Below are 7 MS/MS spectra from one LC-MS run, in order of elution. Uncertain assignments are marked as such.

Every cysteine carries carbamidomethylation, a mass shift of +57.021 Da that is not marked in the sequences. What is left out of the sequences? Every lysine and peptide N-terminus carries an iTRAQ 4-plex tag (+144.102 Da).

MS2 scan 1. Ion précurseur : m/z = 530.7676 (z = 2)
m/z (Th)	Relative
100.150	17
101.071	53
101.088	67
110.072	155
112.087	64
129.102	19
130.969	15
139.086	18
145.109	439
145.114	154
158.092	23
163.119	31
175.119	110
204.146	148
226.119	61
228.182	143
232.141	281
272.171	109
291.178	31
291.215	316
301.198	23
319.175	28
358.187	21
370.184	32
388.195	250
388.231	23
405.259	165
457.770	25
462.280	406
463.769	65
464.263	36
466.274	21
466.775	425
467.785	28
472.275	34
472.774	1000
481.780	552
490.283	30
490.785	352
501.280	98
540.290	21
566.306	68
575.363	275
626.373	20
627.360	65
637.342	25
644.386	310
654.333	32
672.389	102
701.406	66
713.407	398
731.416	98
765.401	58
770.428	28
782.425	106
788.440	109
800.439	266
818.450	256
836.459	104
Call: SSS(ph)LGNK
Match probability: 98%
Formula: C35[13C]6H74N11[15N]2O17P
Explained intensity: 41%
Residues whose order the peaks leave open: none
Fragment matches:
291.215	y1
405.259	y2
462.280	y3
575.363	y4
232.141	b1
319.175	b2
388.231	y2-NH3
644.386	y5-H3PO4
731.416	y6-H3PO4
388.195	b3-H3PO4
501.280	b4-H3PO4
204.146	a1
291.178	a2
481.780	precursor-H3PO4++
145.109	intact tag

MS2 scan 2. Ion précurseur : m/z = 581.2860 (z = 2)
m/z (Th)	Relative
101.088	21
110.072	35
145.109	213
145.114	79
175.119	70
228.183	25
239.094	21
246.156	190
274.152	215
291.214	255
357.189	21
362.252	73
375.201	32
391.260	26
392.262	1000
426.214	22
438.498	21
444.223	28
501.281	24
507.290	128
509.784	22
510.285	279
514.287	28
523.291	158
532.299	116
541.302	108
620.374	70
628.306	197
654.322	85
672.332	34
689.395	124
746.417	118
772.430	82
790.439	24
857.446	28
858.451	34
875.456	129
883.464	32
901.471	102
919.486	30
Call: ETS(ph)LDTK
Match probability: 98%
Formula: C40[13C]6H81N10[15N]2O20P
Explained intensity: 57%
Residues whose order the peaks leave open: none
Fragment matches:
291.214	y1
392.262	y2
507.290	y3
620.374	y4
274.152	b1
375.201	b2
689.395	y5-H3PO4
790.439	y6-H3PO4
357.189	b2-H2O
444.223	b3-H3PO4
672.332	b5-H3PO4
246.156	a1
532.299	precursor-H3PO4++
145.109	intact tag

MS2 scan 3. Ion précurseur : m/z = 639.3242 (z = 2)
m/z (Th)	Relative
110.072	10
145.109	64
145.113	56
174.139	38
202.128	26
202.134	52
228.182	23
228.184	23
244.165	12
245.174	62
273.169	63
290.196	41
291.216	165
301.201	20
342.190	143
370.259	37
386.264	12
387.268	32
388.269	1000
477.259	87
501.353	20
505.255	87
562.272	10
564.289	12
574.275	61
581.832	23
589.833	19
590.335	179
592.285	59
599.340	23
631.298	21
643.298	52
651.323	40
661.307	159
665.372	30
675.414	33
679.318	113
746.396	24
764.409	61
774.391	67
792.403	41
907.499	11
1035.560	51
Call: GAS(ph)YSSIPK
Match probability: 99%
Formula: C48[13C]6H89N12[15N]2O19P
Explained intensity: 67%
Residues whose order the peaks leave open: S3-Y4
Fragment matches:
291.216	y1
388.269	y2
501.353	y3
675.414	y5
202.128	b1
273.169	b2
370.259	y2-H2O
907.499	y7-H3PO4
342.190	b3-H3PO4
505.255	b4-H3PO4
592.285	b5-H3PO4
679.318	b6-H3PO4
792.403	b7-H3PO4
245.174	a2
590.335	precursor-H3PO4++
145.109	intact tag

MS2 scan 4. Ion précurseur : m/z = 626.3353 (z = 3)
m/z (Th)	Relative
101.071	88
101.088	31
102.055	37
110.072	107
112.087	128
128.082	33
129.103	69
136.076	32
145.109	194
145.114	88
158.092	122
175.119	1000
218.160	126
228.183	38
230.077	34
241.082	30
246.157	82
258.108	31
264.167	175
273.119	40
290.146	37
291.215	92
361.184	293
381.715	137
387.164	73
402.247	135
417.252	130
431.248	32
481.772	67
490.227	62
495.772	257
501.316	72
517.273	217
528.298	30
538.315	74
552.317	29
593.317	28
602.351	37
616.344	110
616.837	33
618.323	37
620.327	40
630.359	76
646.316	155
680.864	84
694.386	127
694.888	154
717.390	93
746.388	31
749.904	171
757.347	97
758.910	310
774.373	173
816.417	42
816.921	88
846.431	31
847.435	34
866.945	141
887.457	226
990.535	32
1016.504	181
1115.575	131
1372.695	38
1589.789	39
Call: TNEKVELQELNDR selected as M+1
Match probability: 90%
Next best: EESRQLKEEDGLR (confidence 5%)
The evidence is split between these peptides.
Formula: C73[13C]6H134N22[15N]2O28
Explained intensity: 61%
Residues whose order the peaks leave open: L10-N11
Fragment matches (first sequence):
175.119	y1
290.146	y2
517.273	y4
646.316	y5
774.373	y6
887.457	y7
1016.504	y8
1115.575	y9
694.386	y10++
758.910	y11++
246.157	b1
158.092	y1-NH3
273.119	y2-NH3
387.164	y3-NH3
757.347	y6-NH3
749.904	y11-H2O++
218.160	a1
620.327	precursor-NH3+++
230.077	internal ND
258.108	internal QE
402.247	internal EK
501.316	internal EKV
630.359	internal EKVE
101.071	imm(Q)
102.055	imm(E)
112.087	imm(R-NH3)
145.109	intact tag
694.888	y10++ isotope

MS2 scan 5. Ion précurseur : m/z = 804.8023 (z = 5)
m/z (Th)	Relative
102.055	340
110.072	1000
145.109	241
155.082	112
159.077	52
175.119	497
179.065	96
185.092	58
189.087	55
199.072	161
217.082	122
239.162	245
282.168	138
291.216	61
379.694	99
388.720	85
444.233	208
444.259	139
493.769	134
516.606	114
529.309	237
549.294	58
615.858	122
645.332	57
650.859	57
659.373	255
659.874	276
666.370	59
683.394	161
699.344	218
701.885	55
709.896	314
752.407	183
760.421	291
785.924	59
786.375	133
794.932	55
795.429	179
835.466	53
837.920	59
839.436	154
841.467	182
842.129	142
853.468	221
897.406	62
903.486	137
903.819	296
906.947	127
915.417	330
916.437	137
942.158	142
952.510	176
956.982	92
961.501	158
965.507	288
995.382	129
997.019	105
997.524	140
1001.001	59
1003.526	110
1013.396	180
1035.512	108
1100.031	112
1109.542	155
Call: LGEAS(ph)DSELADADKASVASEVSTTSSTSKPPTGRR
Match probability: 75%
Next best: LGEASDS(ph)ELADADKASVASEVSTTSSTSKPPTGRR (confidence 10%)
The site of the modification is ambiguous.
Fragment matches (first sequence):
175.119	y1
683.394	y6
615.858	y10++
659.373	y11++
709.896	y12++
760.421	y13++
853.468	y15++
961.501	y17++
997.019	y18++
841.467	y22+++
903.486	y24+++
965.507	y26+++
444.259	b3
1013.396	b8
666.370	y6-NH3
650.859	y11-NH3++
794.932	y14-H2O++
795.429	y14-NH3++
952.510	y17-H2O++
699.344	b6-H3PO4
786.375	b7-H3PO4
915.417	b8-H3PO4
995.382	b8-H2O
1001.001	b18-H3PO4++
159.077	internal AS
189.087	internal ST
199.072	internal SE-H2O
217.082	internal SE
102.055	imm(E)
145.109	intact tag
659.874	y11++ isotope
903.819	y24+++ isotope
997.524	y18++ isotope

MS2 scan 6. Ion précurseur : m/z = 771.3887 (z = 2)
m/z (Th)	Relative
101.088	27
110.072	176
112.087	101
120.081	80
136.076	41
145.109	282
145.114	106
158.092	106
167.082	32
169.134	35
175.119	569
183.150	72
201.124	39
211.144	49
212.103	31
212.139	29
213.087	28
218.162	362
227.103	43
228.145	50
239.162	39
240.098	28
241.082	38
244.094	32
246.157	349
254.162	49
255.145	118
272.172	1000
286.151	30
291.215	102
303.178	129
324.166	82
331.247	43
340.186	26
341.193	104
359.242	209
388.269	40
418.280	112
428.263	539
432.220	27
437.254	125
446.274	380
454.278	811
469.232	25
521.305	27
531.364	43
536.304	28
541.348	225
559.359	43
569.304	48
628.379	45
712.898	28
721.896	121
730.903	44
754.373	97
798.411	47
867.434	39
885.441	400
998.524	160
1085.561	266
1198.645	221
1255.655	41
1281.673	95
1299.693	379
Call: TLSISTQDLS(ph)PR
Match probability: 99%
Formula: C59[13C]3H109N17[15N]O25P
Explained intensity: 74%
Residues whose order the peaks leave open: S5-S10
Fragment matches:
175.119	y1
272.172	y2
246.157	b1
359.242	b2
446.274	b3
559.359	b4
158.092	y1-NH3
254.162	y2-H2O
255.145	y2-NH3
341.193	y3-H3PO4
454.278	y4-H3PO4
569.304	y5-H3PO4
798.411	y7-H3PO4
885.441	y8-H3PO4
998.524	y9-H3PO4
1085.561	y10-H3PO4
1198.645	y11-H3PO4
428.263	b3-H2O
541.348	b4-H2O
628.379	b5-H2O
218.162	a1
331.247	a2
418.280	a3
531.364	a4
201.124	internal LS
244.094	internal QD
112.087	imm(R-NH3)
145.109	intact tag

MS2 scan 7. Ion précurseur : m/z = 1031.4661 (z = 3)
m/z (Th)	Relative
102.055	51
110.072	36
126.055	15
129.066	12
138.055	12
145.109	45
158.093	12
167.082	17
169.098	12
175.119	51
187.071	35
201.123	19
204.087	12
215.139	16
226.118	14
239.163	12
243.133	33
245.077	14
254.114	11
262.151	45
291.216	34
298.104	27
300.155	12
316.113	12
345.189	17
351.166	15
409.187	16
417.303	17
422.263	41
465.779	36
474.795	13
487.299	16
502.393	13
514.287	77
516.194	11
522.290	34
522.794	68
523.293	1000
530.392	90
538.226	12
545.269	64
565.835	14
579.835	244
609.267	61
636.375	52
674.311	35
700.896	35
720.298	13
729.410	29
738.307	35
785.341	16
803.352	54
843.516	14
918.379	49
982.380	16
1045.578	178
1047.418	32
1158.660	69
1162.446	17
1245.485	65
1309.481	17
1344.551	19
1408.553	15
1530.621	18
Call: KLPSESDLLEGEVT(ph)DEDEEAEM(ox)SR
Match probability: 99%
Formula: C118[13C]6H203N30[15N]2O55PS
Explained intensity: 85%
Residues whose order the peaks leave open: P3-E5, E12-E16, D17-E18
Fragment matches:
175.119	y1
262.151	y2
409.187	y3
538.226	y4
609.267	y5
738.307	y6
982.380	y8
417.303	b1
530.392	b2
843.516	b5
422.263	b5++
465.779	b6++
1045.578	b7
523.293	b7++
1158.660	b8
579.835	b8++
636.375	b9++
700.896	b10++
729.410	b11++
158.093	y1-NH3
345.189	y3-CH4SO
545.269	y5-CH4SO
674.311	y6-CH4SO
720.298	y6-H2O
803.352	y7-CH4SO
918.379	y8-CH4SO
1047.418	y9-CH4SO
1162.446	y10-CH4SO
1309.481	y11-H3PO4
1408.553	y12-H3PO4
514.287	b7-H2O++
502.393	a2
187.071	internal EG
215.139	internal LE-CO
243.133	internal LE
245.077	internal DE
298.104	internal EGE-H2O
300.155	internal LEG
316.113	internal EGE
516.194	internal PSESD
102.055	imm(E)
145.109	intact tag

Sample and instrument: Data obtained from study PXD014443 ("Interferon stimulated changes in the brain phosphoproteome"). This one is from Mus musculus. The sample: material: primary astrocytes; extract: singly phosphorylated peptides; fraction: 2. Enzyme used for proteolysis: trypsin. Spectra were acquired on Q Exactive.